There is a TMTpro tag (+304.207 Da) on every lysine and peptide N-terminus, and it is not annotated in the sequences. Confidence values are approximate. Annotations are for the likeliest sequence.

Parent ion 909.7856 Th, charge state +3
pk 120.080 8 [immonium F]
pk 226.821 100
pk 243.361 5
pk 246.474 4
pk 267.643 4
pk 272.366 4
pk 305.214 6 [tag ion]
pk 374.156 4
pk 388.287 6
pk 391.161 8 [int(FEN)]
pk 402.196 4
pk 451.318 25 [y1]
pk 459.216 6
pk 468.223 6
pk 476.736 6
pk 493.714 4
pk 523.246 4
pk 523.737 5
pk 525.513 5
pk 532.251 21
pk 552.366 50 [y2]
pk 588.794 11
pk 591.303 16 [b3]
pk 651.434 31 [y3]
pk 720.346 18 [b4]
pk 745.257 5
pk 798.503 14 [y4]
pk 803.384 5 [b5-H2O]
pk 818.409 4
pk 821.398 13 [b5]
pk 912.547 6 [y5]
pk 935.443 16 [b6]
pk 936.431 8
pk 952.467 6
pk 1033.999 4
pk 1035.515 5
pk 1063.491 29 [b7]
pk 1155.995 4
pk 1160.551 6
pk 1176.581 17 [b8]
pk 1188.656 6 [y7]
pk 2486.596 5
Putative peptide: NGDETNQLM[Oxidation]SEFENFVTK, probability 0.99
Modifications: oxidation on M9; Elemental formula: C105[13C]14H185N25[15N]4O41S; Precursor mass error: -0.2 ppm; Matched intensity: 53%; Bond coverage: 12 of 17; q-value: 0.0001; Neutral mass: 2726.335 Da

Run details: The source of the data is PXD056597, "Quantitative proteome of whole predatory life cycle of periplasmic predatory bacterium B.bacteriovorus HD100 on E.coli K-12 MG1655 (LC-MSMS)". This sample is of Bdellovibrio bacteriovorus HD100 origin. The sample: strain: HD100 and K-12 MG1655; material: cell pellet; genotype: wild type; medium: Ca/HEPES buffer. The protein sample was treated with trypsin for digestion. Run on Orbitrap Fusion Lumos.